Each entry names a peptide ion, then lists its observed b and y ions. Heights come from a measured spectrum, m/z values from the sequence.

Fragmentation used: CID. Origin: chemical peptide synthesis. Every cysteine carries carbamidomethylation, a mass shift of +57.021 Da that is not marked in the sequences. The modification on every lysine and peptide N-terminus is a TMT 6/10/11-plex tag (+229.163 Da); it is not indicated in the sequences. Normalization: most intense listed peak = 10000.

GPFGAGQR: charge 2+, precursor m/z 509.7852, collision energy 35
175.119 : 400 (y1)
287.192 : 400 (b1)
431.236 : 100 (y4)
488.258 : 10000 (y5)
531.313 : 400 (b3)
588.334 : 700 (b4)
659.371 : 1100 (b5)
716.393 : 600 (b6)
732.379 : 700 (y7)
844.451 : 800 (b7)

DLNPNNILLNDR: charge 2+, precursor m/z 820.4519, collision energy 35
290.146 : 100 (y2)
345.197 : 4600 (b1)
404.189 : 500 (y3)
458.281 : 2400 (b2)
517.273 : 900 (y4)
572.324 : 7998 (b3)
630.357 : 1600 (y5)
648.357 : 100 (y11(2+))
669.377 : 500 (b4)
743.441 : 1000 (y6)
783.420 : 900 (b5)
857.484 : 800 (y7)
897.463 : 2300 (b6)
971.527 : 700 (y8)
1010.547 : 2800 (b7)
1068.580 : 10000 (y9)
1123.631 : 2300 (b8)
1182.623 : 3301 (y10)
1236.715 : 1300 (b9)
1295.707 : 3101 (y11)
1350.758 : 300 (b10)
1465.785 : 3601 (b11)

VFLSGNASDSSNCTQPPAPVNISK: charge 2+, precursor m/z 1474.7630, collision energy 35
463.308 : 200 (y2)
576.392 : 300 (y3)
589.391 : 200 (b3)
676.423 : 300 (b4)
690.435 : 600 (y4)
733.445 : 100 (b5)
847.488 : 400 (b6)
886.556 : 2400 (y6)
918.525 : 400 (b7)
957.593 : 700 (y7)
1005.557 : 300 (b8)
1054.646 : 600 (y8)
1120.584 : 2100 (b9)
1151.699 : 10000 (y9)
1207.616 : 300 (b10)
1279.757 : 200 (y10)
1294.648 : 300 (b11)
1380.805 : 400 (y11)
1408.691 : 500 (b12)
1540.835 : 200 (y12)
1568.721 : 200 (b13)
1654.878 : 200 (y13)
1669.769 : 500 (b14)
1741.910 : 200 (y14)
1797.828 : 5000 (b15)
1828.943 : 900 (y15)
1894.880 : 200 (b16)
1943.969 : 100 (y16)

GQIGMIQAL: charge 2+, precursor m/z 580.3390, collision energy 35
203.139 : 1667 (y2)
331.198 : 3334 (y3)
415.250 : 10000 (b2)
444.282 : 3334 (y4)
528.334 : 1667 (b3)
632.344 : 834 (y6)
716.396 : 7503 (b5)
745.428 : 834 (y7)
829.480 : 9166 (b6)
957.539 : 5834 (b7)
1028.576 : 834 (b8)

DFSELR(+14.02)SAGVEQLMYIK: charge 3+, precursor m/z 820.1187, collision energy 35
345.197 : 1300 (b1)
376.276 : 3401 (y1)
448.777 : 2200 (y5(2+))
489.360 : 2800 (y2)
492.266 : 800 (b2)
496.274 : 700 (b6(2+))
512.807 : 200 (y6(2+))
539.790 : 600 (b7(2+))
575.309 : 400 (b8(2+))
577.328 : 200 (y7(2+))
579.298 : 900 (b3)
603.819 : 700 (b9(2+))
626.862 : 200 (y8(2+))
652.423 : 4800 (y3)
653.354 : 3000 (b10(2+))
655.373 : 500 (y9(2+))
690.892 : 1100 (y10(2+))
708.340 : 5898 (b4)
717.875 : 5601 (b11(2+))
734.408 : 300 (y11(2+))
781.904 : 6201 (b12(2+))
783.464 : 7700 (y4)
838.446 : 6401 (b13(2+))
876.008 : 10000 (y13(2+))
896.548 : 1400 (y5)
903.966 : 5698 (b14(2+))
940.529 : 300 (y14(2+))
984.045 : 600 (y15(2+))
985.498 : 5098 (b15(2+))
991.541 : 300 (b6)
1024.606 : 2100 (y6)
1042.040 : 400 (b16(2+))
1057.579 : 3101 (y16(2+))
1078.573 : 300 (b7)
1153.649 : 4299 (y7)
1206.632 : 200 (b9)
1252.717 : 200 (y8)
1305.700 : 300 (b10)
1309.739 : 300 (y9)
1380.776 : 200 (y10)
1434.743 : 400 (b11)
1467.808 : 300 (y11)
1675.885 : 100 (b13)

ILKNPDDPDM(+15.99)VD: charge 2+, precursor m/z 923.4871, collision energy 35
343.254 : 300 (b1)
456.338 : 200 (b2)
570.363 : 2200 (b6(2+))
592.228 : 1700 (y5)
627.877 : 10000 (b7(2+))
676.403 : 200 (b8(2+))
707.255 : 500 (y6)
733.916 : 4099 (b9(2+))
807.434 : 800 (b10(2+))
813.596 : 900 (b3)
856.968 : 2500 (b11(2+))
927.639 : 300 (b4)
1033.378 : 200 (y9)
1139.719 : 1500 (b6)
1254.746 : 3899 (b7)
1390.636 : 100 (y10)
1503.720 : 200 (y11)

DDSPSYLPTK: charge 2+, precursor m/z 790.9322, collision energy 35
345.197 : 1600 (b1)
376.276 : 1500 (y1)
460.224 : 7402 (b2)
477.323 : 300 (y2)
517.808 : 100 (y7(2+))
547.256 : 2400 (b3)
574.376 : 10000 (y3)
618.837 : 200 (y9(2+))
644.309 : 700 (b4)
687.460 : 3101 (y4)
731.341 : 2900 (b5)
850.524 : 700 (y5)
894.404 : 3601 (b6)
937.556 : 800 (y6)
1007.488 : 5601 (b7)
1034.608 : 3301 (y7)
1104.541 : 100 (b8)
1121.640 : 5200 (y8)
1205.589 : 600 (b9)
1236.667 : 1000 (y9)

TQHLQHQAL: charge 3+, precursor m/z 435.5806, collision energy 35
132.102 : 606 (y1)
203.139 : 909 (y2)
298.671 : 2727 (b3(2+))
331.198 : 3029 (y3)
355.213 : 2424 (b4(2+))
419.243 : 1514 (b5(2+))
423.733 : 1818 (y7(2+))
459.276 : 1212 (b2)
487.772 : 5754 (b6(2+))
551.801 : 6058 (b7(2+))
587.320 : 10000 (b8(2+))
596.315 : 3635 (y5)
709.399 : 909 (y6)
837.478 : 606 (b5)